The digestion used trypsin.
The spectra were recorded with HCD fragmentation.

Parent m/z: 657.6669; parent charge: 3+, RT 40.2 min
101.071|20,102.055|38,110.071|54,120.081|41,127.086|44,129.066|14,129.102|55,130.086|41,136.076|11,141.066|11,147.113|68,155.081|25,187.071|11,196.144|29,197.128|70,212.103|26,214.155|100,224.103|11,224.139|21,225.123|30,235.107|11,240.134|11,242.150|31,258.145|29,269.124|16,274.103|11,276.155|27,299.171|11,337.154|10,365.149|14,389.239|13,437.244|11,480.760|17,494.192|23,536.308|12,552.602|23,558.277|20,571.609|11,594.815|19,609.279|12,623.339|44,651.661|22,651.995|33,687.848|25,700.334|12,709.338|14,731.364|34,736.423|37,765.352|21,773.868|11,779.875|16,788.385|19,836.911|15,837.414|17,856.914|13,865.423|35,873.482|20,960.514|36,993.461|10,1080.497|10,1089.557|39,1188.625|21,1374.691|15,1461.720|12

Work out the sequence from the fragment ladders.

In neutral form, the 3+ precursor at m/z 657.6669 has a mass of 1969.979 Da.

In the y series, reading runs from the C-terminus and begins at water plus a proton (19.018):
y1 147.113: +128.095 = K
y2 276.155: +129.042 = E
y3 389.239: +113.084 = L/I
y4 536.308: +147.069 = F
y5 623.339: +87.031 = S
y6 736.423: +113.084 = L/I
y7 873.482: +137.059 = H
y8 960.514: +87.032 = S
y9 1089.557: +129.043 = E
y10 1188.625: +99.068 = V
y(n) 1374.691: +186.066 = a gap consistent with W, or A + D, or E + G
y(n) 1461.720: +87.029 = S
End of the y ladder to MH+: 509.27 = a gap of unknown composition

Reading the b ions from the N-terminus, with a proton (1.007) as the start:
b2 242.150: +241.143 = a gap consistent with L/I + Q
b3 299.171: +57.021 = G

Given the precursor mass, the b ion at 299.171 and the y ion at 1461.720 break bonds that are 211.10 apart: a gap consistent with N + P

From these steps alone: (241.143 Da)G(211.10 Da)S(186.066 Da)VESHLSFLEK. I and L are not distinguished.

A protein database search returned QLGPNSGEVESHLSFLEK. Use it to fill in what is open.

The gap of 241.143 is QL, calculated 241.143.
The gap of 211.10 is PN, calculated 211.096.
The gap of 186.066 is GE, calculated 186.064.
Total: 1969.975 Da calculated, 1969.979 Da from the precursor.

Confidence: very high, 99%
Fragment annotation: a1 (101.071), E immonium (102.055), H immonium (110.071), F immonium (120.081), int GP-CO (127.086), y1-H2O (129.102), y1-NH3 (130.086), y1 (147.113), int GP (155.081), int GE (187.071), int PN (212.103), a2 (214.155), b2-H2O (224.139), b2-NH3 (225.123), int SF (235.107), b2 (242.150), y2-H2O (258.145), int GPN (269.124), int SGE (274.103), y2 (276.155), b3 (299.171), y3 (389.239), y7++ (437.244), y8++ (480.760), y4 (536.308), y15+++ (558.277), y10++ (594.815), b12-H2O++ (609.279), y5 (623.339), prec-H2O+++ (651.661), prec-NH3+++ (651.995), y12++ (687.848), b14-H2O++ (709.338), y13++ (731.364), y6 (736.423), b8-H2O (765.352), y14-NH3++ (779.875), y14++ (788.385), y15++ (836.911), y15++ M+1 (837.414), y16-NH3++ (856.914), y16++ (865.423), y7 (873.482), y8 (960.514), b10-H2O (993.461), b11-H2O (1080.497), y9 (1089.557), y10 (1188.625), y12 (1374.691), y13 (1461.720)